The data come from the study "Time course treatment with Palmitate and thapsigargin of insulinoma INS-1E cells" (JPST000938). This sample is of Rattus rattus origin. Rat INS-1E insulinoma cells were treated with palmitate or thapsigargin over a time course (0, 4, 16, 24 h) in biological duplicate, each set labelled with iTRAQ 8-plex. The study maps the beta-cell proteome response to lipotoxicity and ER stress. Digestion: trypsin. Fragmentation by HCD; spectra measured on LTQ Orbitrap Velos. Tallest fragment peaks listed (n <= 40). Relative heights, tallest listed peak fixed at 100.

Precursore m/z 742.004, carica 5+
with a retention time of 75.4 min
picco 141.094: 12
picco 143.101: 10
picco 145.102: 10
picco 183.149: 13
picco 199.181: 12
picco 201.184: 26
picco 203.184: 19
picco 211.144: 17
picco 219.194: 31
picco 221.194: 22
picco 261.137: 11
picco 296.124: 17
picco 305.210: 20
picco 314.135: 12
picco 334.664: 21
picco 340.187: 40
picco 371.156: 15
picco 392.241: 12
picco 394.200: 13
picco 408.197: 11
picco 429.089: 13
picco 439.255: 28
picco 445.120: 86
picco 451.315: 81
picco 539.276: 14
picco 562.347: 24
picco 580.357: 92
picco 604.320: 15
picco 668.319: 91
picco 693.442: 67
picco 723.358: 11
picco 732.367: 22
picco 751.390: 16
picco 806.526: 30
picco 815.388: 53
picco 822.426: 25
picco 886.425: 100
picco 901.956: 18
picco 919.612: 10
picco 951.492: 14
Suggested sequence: [+304.2054]-SM[+15.9949]EFAPSEGAGTQDSTK[+304.2054]PLEVLLLEK[+304.2054] (90%)
PTMs: an iTRAQ 8-plex tag on the N-terminus, oxidation on M2, an iTRAQ 8-plex tag on K17 and an iTRAQ 8-plex tag on K26 | Formula: C142[13C]21H269N38[15N]3O53S | Calculated monoisotopic mass: 3704.9951 Da | Matched intensity: 69% | Backbone bonds with an ion: 10 of 25 | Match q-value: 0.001 | Observed mass: 3704.984 Da
Interpreted peaks: 183.149 internal PL-28, 211.144 internal PL, 296.124 internal PSE-18, 305.210 intact tag, 314.135 internal PSE, 340.187 internal PLE, 371.156 internal PSEG, 392.241 b1, 439.255 internal PLEV, 451.315 y1, 539.276 b2, 562.347 y2-18, 580.357 y2, 604.320 b3-64, 668.319 b3, 693.442 y3, 751.390 b4-64, 806.526 y4, 815.388 b4, 822.426 b5-64, 886.425 b5, 919.612 y5